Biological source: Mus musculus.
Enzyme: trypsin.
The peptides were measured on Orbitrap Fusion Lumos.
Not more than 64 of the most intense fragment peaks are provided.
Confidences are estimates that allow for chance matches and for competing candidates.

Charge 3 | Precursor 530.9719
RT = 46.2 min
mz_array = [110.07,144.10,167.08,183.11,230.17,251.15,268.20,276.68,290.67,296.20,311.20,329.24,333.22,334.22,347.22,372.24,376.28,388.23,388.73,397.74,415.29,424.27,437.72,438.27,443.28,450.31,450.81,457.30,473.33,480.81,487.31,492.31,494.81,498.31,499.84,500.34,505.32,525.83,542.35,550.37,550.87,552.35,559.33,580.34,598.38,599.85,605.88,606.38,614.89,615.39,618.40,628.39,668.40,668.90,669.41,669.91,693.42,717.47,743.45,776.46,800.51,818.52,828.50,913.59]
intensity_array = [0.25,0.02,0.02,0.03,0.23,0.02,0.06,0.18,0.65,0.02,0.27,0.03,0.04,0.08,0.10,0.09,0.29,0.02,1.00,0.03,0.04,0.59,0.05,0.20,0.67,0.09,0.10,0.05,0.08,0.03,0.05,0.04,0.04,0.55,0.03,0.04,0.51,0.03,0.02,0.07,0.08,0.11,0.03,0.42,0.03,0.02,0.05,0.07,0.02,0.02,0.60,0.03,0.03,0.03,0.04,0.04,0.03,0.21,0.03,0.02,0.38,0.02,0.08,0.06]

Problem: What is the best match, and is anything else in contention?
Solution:
1. (tmt)-AAAHLT(ph)VIEK(tmt)	99%

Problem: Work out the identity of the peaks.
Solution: 376.28 (y1); 505.32 (y2); 618.40 (y3); 717.47 (y4); 372.24 (b2); 443.28 (b3); 580.34 (b4); 290.67 (b4++); 693.42 (b5); 347.22 (b5++); 437.72 (b6++); 487.31 (y2-H2O); 800.51 (y5-H3PO4); 913.59 (y6-H3PO4); 457.30 (y6-H3PO4++); 525.83 (y7-H3PO4++); 776.46 (b6-H3PO4); 388.73 (b6-H3PO4++); 438.27 (b7-H3PO4++); 494.81 (b8-H3PO4++); 559.33 (b9-H3PO4++); 415.29 (a3); 552.35 (a4); 498.31 (precursor-H3PO4+++); 251.15 (internal-HL); 110.07 (imm H); 230.17 (cleaved tag)

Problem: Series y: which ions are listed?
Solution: y1, y2, y3 and y4.

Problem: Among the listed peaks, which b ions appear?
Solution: b2, b3, b4, b5 and b6.

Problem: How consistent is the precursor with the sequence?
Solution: That is an error of -0.6 ppm, since the calculated m/z is 530.9722.